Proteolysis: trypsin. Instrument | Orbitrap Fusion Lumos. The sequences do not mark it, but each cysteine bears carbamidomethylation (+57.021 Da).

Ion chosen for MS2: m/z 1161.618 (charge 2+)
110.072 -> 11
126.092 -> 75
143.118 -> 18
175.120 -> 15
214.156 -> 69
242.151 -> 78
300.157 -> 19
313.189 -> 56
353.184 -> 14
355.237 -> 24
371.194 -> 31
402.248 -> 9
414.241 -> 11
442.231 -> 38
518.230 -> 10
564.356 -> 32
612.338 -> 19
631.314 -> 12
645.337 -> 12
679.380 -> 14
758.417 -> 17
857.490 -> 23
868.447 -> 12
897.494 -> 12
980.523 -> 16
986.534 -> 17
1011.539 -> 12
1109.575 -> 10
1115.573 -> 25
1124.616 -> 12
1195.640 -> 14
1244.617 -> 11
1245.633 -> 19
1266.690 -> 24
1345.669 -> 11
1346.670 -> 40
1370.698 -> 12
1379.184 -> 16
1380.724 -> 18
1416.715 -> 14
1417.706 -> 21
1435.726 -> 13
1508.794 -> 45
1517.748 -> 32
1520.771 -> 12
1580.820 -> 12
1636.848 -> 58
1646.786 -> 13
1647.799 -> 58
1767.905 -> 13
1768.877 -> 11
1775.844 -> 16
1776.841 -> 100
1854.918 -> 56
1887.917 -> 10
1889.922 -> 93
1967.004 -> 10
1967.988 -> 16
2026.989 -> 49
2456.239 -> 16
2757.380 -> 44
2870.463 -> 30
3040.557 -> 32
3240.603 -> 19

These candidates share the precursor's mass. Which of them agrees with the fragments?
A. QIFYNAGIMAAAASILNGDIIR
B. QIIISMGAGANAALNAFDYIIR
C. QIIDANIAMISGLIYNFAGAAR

QIIISMGAGANAALNAFDYIIR, listed as B.

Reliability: secure, 98%
Marked peaks: [(175.12, "y1"), (214.16, "a2"), (242.15, "b2"), (355.24, "b3"), (564.36, "y4"), (679.38, "y5"), (897.49, "y7"), (1011.54, "y8"), (1109.58, "b12-H2O"), (1124.62, "y9"), (1195.64, "y10"), (1266.69, "y11"), (1380.72, "y12"), (1508.79, "y14"), (1636.85, "y16"), (1767.91, "y17"), (1854.92, "y18"), (1967.99, "y19")]